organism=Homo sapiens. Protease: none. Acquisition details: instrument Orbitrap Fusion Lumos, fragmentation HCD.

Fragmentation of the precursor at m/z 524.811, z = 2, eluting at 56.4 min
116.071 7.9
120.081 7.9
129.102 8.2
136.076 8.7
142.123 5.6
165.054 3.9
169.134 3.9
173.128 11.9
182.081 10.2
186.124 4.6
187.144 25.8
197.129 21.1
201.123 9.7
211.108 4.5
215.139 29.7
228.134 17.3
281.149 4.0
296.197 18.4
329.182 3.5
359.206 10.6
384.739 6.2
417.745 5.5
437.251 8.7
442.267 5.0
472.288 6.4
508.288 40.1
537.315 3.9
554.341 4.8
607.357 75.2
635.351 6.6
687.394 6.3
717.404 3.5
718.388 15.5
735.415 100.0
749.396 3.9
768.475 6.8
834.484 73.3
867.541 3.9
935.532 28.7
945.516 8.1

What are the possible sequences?
LTVQVARVY
Reliability: confident, 99%
Next best: n/a

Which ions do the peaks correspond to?
182.08 is y1, 281.15 is y2, 437.25 is y3, 508.29 is y4, 607.36 is y5, 735.42 is y6, 834.48 is y7, 417.75 is y7++, 935.53 is y8, 215.14 is b2, 442.27 is b4, 768.48 is b7, 384.74 is b7++, 867.54 is b8, 718.39 is y6-NH3, 197.13 is b2-H2O, 296.20 is b3-H2O, 187.14 is a2, 173.13 is int. TV-CO, 201.12 is int. TV, 228.13 is int. VQ, 329.18 is int. TVQ, 136.08 is imm(Y)

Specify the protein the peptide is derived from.
Cilia- and flagella-associated protein 298 (CFAP298, P57076), residues 27 to 35.

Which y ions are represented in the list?
y1, y2, y3, y4, y5, y6, y7 and y8.

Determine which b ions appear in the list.
b2, b4, b7 and b8.

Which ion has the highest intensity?
The peak at m/z 735.415 is y6: the last 6 residues (QVARVY), charge 1+.